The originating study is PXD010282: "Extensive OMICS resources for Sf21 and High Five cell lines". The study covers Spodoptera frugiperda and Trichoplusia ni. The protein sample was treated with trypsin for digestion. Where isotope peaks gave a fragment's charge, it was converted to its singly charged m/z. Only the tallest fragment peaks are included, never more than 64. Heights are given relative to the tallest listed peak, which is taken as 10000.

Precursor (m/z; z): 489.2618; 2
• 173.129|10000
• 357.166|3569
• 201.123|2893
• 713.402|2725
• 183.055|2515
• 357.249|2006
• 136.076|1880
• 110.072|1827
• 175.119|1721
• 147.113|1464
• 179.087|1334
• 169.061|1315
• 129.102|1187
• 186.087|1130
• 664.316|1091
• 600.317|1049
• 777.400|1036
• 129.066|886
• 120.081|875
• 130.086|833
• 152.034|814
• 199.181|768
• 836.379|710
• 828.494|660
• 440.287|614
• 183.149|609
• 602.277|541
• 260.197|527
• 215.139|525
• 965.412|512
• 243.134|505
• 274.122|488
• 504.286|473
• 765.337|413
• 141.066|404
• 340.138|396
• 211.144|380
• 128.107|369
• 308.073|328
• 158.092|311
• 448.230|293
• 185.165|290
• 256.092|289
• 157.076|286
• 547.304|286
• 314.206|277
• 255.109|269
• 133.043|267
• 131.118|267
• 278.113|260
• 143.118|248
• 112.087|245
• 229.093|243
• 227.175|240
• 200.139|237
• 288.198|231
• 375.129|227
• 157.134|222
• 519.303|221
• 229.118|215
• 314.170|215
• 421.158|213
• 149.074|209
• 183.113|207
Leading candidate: SLLC[Carbamidomethyl]M[Oxidation]PIK
How sure: 85%
Alternative assignments: SILC[Carbamidomethyl]M[Oxidation]PIK (15%)
These differ only by I and L, which have the same mass.
Theoretical neutral mass: 976.5086 Da | Error: +0.5 ppm | Matched intensity: 47% | Bonds covered: 6 of 7 | Precursor neutral mass: 976.509 Da | Order taken from the database: S1-L2
Fragment ions (top candidate): {"y(1)+": 147.11, "y(2)+": 260.20, "y(3)+": 357.25, "y(4)+": 504.29, "y(5)+": 664.32, "y(6)+": 777.40, "b(2)+": 201.12, "b(3)+": 314.21, "y(1)-H2O+": 129.10, "y(1)-NH3+": 130.09, "y(4)-CH4SO+": 440.29, "y(5)-CH4SO+": 600.32, "y(6)-CH4SO+": 713.40, "b(2)-H2O+": 183.11, "a(2)+": 173.13, "int. LC[Carbamidomethyl]M[Oxidation]": 421.16, "imm(C(cam))": 133.04}